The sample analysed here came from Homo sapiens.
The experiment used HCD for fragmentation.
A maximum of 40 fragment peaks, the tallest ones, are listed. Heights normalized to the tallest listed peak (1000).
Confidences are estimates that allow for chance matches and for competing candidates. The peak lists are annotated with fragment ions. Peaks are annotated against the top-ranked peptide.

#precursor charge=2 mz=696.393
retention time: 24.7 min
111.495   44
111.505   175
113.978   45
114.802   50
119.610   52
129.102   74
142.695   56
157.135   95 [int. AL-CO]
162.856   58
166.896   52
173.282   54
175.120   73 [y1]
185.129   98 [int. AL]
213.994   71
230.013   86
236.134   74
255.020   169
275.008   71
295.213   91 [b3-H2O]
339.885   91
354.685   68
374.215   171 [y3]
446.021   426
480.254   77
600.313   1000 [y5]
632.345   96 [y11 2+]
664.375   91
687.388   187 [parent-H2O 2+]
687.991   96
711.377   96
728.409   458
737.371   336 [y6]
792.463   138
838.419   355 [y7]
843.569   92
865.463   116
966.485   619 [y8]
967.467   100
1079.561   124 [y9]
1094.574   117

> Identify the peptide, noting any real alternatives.
KALLQTHPEAQR, 99%

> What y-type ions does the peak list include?
y1, y3, y5, y6, y7, y8, y9 and y11.